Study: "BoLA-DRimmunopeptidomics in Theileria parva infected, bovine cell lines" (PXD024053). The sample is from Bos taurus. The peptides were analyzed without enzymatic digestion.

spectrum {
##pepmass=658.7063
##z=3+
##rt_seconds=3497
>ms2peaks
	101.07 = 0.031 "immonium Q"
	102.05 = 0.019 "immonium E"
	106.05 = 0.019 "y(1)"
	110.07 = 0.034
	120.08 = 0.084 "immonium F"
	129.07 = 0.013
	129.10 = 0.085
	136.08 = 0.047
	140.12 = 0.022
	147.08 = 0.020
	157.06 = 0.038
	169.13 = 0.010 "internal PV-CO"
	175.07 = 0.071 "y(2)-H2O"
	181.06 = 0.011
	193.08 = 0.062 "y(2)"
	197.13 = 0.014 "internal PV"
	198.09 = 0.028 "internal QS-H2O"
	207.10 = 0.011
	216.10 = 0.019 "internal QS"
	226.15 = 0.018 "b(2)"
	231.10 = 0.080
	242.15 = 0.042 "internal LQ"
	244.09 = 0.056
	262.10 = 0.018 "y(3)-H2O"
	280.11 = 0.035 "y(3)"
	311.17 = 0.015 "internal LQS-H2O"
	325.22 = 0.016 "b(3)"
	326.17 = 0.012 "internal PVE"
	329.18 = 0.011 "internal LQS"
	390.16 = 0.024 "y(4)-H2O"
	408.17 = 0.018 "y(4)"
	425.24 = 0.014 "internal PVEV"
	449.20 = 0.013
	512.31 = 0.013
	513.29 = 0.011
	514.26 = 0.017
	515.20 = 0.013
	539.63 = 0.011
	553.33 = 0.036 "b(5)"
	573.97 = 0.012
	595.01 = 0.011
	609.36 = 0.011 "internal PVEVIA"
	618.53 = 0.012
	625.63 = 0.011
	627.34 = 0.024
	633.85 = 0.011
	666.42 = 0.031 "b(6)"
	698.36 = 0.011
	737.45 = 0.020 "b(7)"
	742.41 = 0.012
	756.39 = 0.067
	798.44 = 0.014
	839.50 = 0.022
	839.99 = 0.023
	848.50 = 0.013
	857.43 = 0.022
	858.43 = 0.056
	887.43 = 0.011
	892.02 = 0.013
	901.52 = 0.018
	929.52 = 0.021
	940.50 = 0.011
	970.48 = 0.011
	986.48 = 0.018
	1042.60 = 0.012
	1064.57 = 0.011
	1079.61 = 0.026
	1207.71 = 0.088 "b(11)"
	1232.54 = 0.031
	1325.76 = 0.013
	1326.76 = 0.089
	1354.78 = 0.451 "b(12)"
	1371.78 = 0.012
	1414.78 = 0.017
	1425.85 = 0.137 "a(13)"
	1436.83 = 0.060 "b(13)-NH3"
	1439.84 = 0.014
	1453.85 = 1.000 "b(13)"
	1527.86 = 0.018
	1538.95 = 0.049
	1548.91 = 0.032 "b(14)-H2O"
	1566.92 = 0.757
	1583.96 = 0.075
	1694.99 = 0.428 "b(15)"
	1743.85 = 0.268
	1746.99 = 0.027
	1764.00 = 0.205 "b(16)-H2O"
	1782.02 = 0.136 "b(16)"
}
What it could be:
1. KPVEVIALSRNFVLQSSS - high, 99%
Modified residues: none
Theoretical neutral mass: 1973.0946 Da
Explained intensity: 58%
Bonds covered: 12 of 17
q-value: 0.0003
Stretches of unproven order: K1-P2, E4-V5, L8-N11
Further peaks fit a co-eluting peptide: RVEELEMTEDIRLEPD, charge 3, m/z 658.65; its peaks: 231.10 is y(2) | 514.26 is b(4) | 627.34 is b(5) | 742.41 is y(6) | 756.39 is b(6) | 857.43 is y(7) | 887.43 is b(7) | 986.48 is y(8) | 1232.54 is b(10) | 1743.85 is b(14)